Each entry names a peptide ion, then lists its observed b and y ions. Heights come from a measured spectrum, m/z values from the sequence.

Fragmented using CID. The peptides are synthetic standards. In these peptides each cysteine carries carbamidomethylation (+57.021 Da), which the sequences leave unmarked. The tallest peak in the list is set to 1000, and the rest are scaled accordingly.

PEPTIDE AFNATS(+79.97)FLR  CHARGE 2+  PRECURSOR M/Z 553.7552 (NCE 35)
175.119   150 = y1
219.113   300 = b2
288.203   170 = y2
333.156   230 = b3
352.162   20 = y5(2+)
387.681   70 = y6(2+)
404.193   440 = b4
435.271   300 = y3
444.702   700 = y7(2+)
505.241   1000 = b5
518.237   170 = y8(2+)
602.270   440 = y4
703.317   700 = y5
774.355   500 = y6
819.307   30 = b7
888.398   920 = y7
932.391   100 = b8

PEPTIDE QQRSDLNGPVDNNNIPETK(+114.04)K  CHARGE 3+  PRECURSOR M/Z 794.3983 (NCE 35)
358.701   20 = y5(2+)
389.251   20 = y2
413.226   10 = b3
421.709   20 = b7(2+)
472.264   10 = y7(2+)
490.298   90 = y3
498.746   20 = b9(2+)
500.258   10 = b4
548.281   30 = b10(2+)
586.307   60 = y9(2+)
605.794   20 = b11(2+)
615.284   50 = b5
619.341   10 = y4
643.820   40 = y10(2+)
662.816   40 = b12(2+)
716.394   1000 = y5
719.837   80 = b13(2+)
728.369   60 = b6
741.881   90 = y12(2+)
770.392   140 = y13(2+)
776.859   200 = b14(2+)
827.413   30 = y14(2+)
829.478   60 = y6
833.401   220 = b15(2+)
842.411   60 = b7
881.927   20 = b16(2+)
899.433   70 = b8
941.469   10 = y16(2+)
943.521   50 = y7
946.448   40 = b17(2+)
984.985   20 = y17(2+)
1057.564   10 = y8
1095.554   40 = b10
1118.041   50 = b19(2+)
1171.607   40 = y9
1210.581   40 = b11
1286.634   30 = y10

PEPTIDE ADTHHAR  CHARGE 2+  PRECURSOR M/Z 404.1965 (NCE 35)
175.119   70 = y1
187.071   30 = b2
246.156   150 = y2
260.641   190 = y4(2+)
281.622   10 = b5(2+)
288.119   20 = b3
311.164   1000 = y5(2+)
368.678   130 = y6(2+)
383.215   480 = y3
425.178   70 = b4
520.274   120 = y4
562.237   70 = b5
621.322   60 = y5
633.274   60 = b6

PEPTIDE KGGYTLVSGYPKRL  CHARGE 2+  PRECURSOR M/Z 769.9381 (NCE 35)
243.145   20 = b3
288.203   30 = y2
406.208   70 = b4
416.298   30 = y3
507.256   50 = b5
513.351   470 = y4
516.814   30 = y9(2+)
567.338   70 = y10(2+)
620.340   170 = b6
626.340   20 = b12(2+)
648.869   110 = y11(2+)
676.414   150 = y5
677.380   110 = y12(2+)
704.391   550 = b13(2+)
705.891   560 = y13(2+)
719.409   330 = b7
733.436   430 = y6
806.441   140 = b8
820.468   1000 = y7
863.462   40 = b9
919.536   550 = y8
1026.526   270 = b10
1032.620   300 = y9
1133.668   350 = y10
1251.673   40 = b12
1296.731   30 = y11
1353.753   40 = y12
1410.774   160 = y13

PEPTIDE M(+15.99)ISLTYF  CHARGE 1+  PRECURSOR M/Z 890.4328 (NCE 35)
329.150   80 = y2
348.159   30 = b3
430.197   20 = y3
461.243   110 = b4
543.281   50 = y4
562.291   540 = b5
630.313   190 = y5
725.354   1000 = b6
743.397   80 = y6

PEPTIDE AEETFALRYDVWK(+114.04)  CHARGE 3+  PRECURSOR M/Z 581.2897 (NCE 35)
201.087   190 = b2
261.156   150 = y1
330.130   50 = b3
412.701   50 = y5(2+)
431.177   50 = b4
447.235   190 = y2
459.738   60 = b8(2+)
490.751   110 = y6(2+)
541.269   20 = b9(2+)
546.303   100 = y3
547.293   100 = y7(2+)
598.783   50 = b10(2+)
648.317   130 = b11(2+)
649.283   30 = b6
656.346   200 = y9(2+)
661.330   20 = y4
706.870   420 = y10(2+)
741.357   100 = b12(2+)
762.367   200 = b7
771.391   1000 = y11(2+)
824.394   60 = y5
835.912   80 = y12(2+)
918.468   30 = b8
980.495   20 = y6
1295.627   10 = b11

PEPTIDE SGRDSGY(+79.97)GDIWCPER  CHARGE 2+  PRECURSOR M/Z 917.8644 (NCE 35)
301.162   30 = b3
304.162   20 = y2
401.214   300 = y3
402.140   10 = b7(2+)
416.189   160 = b4
488.164   30 = b9(2+)
503.221   60 = b5
516.732   20 = y8(2+)
544.706   60 = b10(2+)
560.242   40 = b6
561.245   260 = y4
637.746   50 = b11(2+)
638.247   30 = y9(2+)
666.758   20 = y10(2+)
710.274   30 = y11(2+)
717.761   40 = b12(2+)
747.324   320 = y5
767.787   90 = y12(2+)
803.272   90 = b7
830.809   70 = b14(2+)
845.838   250 = y13(2+)
860.293   1000 = b8
874.348   390 = y14(2+)
975.320   670 = b9
1032.457   110 = y8
1088.404   140 = b10
1274.484   210 = b11
1275.486   120 = y9
1332.508   120 = y10
1419.540   240 = y11
1434.514   200 = b12
1534.567   70 = y12
1660.610   100 = b14

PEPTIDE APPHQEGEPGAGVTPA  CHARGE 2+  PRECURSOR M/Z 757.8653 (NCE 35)
288.155   170 = y3
403.209   20 = b4
444.245   20 = y5
500.728   10 = b10(2+)
531.267   40 = b5
536.246   40 = b11(2+)
564.757   20 = b12(2+)
572.304   20 = y7
614.291   170 = b13(2+)
660.310   60 = b6
664.815   1000 = b14(2+)
669.357   670 = y8
673.820   10 = y14(2+)
713.341   100 = b15(2+)
717.331   40 = b7
722.347   40 = y15(2+)
798.399   10 = y9
846.374   760 = b8
855.421   40 = y10
943.427   10 = b9
984.463   20 = y11
1000.448   40 = b10
1071.485   180 = b11
1112.522   20 = y12
1128.507   50 = b12
1227.575   500 = b13
1328.623   710 = b14

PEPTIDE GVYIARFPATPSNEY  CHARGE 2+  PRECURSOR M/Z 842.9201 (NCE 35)
320.160   20 = b3
433.245   10 = b4
504.282   20 = b5
512.199   10 = y4
591.283   20 = y10(2+)
609.251   720 = y5
660.383   230 = b6
683.344   30 = y12(2+)
687.862   20 = b13(2+)
710.299   150 = y6
752.383   240 = b14(2+)
764.875   20 = y13(2+)
781.336   10 = y7
807.451   390 = b7
878.389   320 = y8
904.504   20 = b8
975.541   190 = b9
1025.457   200 = y9
1076.589   1000 = b10
1181.559   70 = y10
1252.596   80 = y11
1260.674   20 = b12
1365.680   20 = y12
1374.716   20 = b13

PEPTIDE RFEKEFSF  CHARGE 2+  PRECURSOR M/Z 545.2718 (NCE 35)
166.086   200 = y1
253.118   600 = y2
281.161   17 = b4(2+)
304.177   167 = b2
345.682   233 = b5(2+)
400.187   133 = y3
419.216   817 = b6(2+)
433.219   717 = b3
462.732   850 = b7(2+)
529.229   50 = y4
561.314   683 = b4
657.324   183 = y5
690.357   800 = b5
786.367   33 = y6
837.425   1000 = b6
924.457   133 = b7
933.435   67 = y7

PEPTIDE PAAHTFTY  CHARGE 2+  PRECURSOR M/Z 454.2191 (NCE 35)
169.097   40 = b2
182.081   530 = y1
239.624   20 = b5(2+)
240.134   20 = b3
283.129   830 = y2
313.158   200 = b6(2+)
363.682   1000 = b7(2+)
377.193   210 = b4
430.197   100 = y3
478.241   130 = b5
531.245   70 = y4
625.309   590 = b6
668.304   20 = y5
726.357   680 = b7
739.341   90 = y6
810.378   60 = y7